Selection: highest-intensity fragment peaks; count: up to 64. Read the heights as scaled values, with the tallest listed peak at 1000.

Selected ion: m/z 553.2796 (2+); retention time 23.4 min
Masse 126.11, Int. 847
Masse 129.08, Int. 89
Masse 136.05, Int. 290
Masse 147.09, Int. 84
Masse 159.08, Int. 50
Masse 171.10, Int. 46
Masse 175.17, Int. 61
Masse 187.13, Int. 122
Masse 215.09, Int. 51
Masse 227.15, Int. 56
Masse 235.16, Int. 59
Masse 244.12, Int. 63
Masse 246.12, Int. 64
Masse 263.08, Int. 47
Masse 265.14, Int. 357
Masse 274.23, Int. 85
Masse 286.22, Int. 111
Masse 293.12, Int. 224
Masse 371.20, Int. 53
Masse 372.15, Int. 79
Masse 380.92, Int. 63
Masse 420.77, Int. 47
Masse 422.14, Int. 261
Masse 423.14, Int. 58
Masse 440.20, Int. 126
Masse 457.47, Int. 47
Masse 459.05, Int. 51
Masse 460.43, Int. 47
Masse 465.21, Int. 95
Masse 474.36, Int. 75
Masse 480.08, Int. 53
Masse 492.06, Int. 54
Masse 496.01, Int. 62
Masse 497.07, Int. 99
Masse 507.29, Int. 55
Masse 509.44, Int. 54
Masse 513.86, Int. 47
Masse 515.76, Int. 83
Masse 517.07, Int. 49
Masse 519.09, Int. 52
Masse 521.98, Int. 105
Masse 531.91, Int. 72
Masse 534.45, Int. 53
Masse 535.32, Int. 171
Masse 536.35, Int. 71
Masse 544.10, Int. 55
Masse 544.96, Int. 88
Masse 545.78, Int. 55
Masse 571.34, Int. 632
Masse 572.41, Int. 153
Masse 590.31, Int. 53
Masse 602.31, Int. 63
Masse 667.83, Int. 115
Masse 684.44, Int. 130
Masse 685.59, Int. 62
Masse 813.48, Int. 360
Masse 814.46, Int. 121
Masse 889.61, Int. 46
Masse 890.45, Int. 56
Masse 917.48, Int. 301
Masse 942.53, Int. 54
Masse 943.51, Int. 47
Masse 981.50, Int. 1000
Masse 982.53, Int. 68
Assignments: 175.17 -> y1 +R, 274.23 -> y2 +V, 474.36 -> y4 +AE, 571.34 -> y5 +P, 286.22 -> y5 2+, 684.44 -> y6 +L, 813.48 -> y7 +E, 942.53 -> y8 +E, 293.12 -> b2 +YE, 422.14 -> b3 +E, 535.32 -> b4 +L, 265.14 -> a2, 507.29 -> a4, 423.14 -> b3 iso1, 536.35 -> b4 iso1, 572.41 -> y5 iso1, 685.59 -> y6 iso1, 814.46 -> y7 iso1
Ranking:
#1 YEELPAEVR	99%
Chemical formula: C49H76N12O17 | Calculated monoisotopic mass: 1104.5451 Da | Intensity explained: 37% | Backbone bonds with an ion: 7 of 8 | Protein: Radical SAM domain protein (Ccel_0603, B8I760) | Location: 203-211 | Residues the ladder does not order: A6-E7

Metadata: Experimental condition: organism: Ruminiclostridium cellulolyticum + Desulfovibrio vulgaris + Methanospirillum hungatei + Methanosaeta concilii; strain: H10 + Hildenborough + JF-1 + GP6; material: cells (quad-culture cell pellet); medium: modified VM medium with 10 g/L cellulose. Digestion was done with trypsin. Spectra were acquired by HCD fragmentation; the instrument was LTQ Orbitrap Elite. Low-resolution MS/MS; allow 0.5 m/z on fragment masses.